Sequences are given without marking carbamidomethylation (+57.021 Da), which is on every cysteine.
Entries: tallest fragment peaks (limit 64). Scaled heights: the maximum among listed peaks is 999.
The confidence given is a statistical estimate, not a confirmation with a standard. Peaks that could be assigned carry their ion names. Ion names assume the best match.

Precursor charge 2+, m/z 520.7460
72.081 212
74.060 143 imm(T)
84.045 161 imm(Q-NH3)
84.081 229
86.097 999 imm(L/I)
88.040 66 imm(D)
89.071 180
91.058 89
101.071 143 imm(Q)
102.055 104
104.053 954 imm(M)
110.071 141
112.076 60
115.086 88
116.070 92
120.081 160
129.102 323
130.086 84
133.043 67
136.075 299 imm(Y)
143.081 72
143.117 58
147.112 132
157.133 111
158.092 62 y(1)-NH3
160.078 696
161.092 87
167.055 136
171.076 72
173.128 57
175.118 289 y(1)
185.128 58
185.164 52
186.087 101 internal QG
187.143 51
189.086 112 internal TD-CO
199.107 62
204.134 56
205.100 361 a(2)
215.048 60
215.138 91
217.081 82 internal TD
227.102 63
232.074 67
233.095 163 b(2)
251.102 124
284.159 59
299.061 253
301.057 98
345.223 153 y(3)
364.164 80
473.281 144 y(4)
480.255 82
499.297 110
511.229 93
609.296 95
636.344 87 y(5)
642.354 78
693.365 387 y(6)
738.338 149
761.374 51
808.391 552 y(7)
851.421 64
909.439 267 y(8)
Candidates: {"MTDGYQGIR": "almost certain"}
Formula: C43H69N13O15S | Bond coverage: 7 of 8 | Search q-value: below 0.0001 | Protein's organism: Sparus aurata | Order not fixed by the main ion series: G7-I8

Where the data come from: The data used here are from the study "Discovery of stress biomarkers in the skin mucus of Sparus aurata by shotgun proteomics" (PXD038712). The sample comes from Sparus aurata. Recorded for this sample: material: skin mucus; treatment: hypoxia. The protease used was trypsin. Instrument | Q Exactive.